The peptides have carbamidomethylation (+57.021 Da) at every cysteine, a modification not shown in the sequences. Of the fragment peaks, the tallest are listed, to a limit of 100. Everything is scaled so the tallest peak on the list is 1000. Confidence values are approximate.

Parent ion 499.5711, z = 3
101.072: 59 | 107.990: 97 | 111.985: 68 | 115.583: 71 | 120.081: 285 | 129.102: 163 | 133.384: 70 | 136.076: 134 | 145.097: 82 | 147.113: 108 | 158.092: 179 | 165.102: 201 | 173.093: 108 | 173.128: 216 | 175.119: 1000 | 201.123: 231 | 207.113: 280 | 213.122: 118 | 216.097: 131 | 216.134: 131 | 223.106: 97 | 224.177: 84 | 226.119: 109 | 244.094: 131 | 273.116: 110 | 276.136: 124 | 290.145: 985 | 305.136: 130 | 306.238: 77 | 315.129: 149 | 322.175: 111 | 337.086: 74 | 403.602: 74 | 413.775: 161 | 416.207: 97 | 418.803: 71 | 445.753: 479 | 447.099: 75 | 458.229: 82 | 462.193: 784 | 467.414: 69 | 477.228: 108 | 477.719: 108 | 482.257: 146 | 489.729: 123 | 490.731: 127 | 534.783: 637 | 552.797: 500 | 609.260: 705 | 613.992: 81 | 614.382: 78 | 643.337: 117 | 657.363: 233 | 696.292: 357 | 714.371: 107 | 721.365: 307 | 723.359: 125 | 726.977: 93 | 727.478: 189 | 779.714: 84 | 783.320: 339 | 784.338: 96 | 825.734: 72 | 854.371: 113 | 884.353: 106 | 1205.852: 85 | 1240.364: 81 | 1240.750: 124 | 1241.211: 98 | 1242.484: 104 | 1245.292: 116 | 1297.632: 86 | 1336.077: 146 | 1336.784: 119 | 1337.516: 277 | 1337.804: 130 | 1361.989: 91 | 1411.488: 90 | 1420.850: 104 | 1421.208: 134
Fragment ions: 175.119 -> y1+, 290.145 -> y2+, 462.193 -> y4+, 609.260 -> y5+, 305.136 -> y5++, 696.292 -> y6+, 783.320 -> y7+, 854.371 -> y8+, 201.123 -> b2+, 643.337 -> b6+, 322.175 -> b6++, 714.371 -> b7+, 158.092 -> y1-NH3+, 273.116 -> y2-NH3+, 173.128 -> a2+, 315.129 -> int(NEA), 120.081 -> immonium F
Suggested sequence: LSKNEAASSFGDDR 0.99
Modifications: none
Matched intensity: 41%
Cleavages seen: 8 of 13
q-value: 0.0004
Precursor neutral mass: 1495.691 Da
Residues the ladder does not order: L1-S2, K3-A6, G11-D12

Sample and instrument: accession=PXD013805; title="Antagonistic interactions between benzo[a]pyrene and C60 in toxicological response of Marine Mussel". The sample originates from Mytilus galloprovincialis. The sample: material: digestive gland. The digestion used trypsin. Run on LTQ Orbitrap Velos.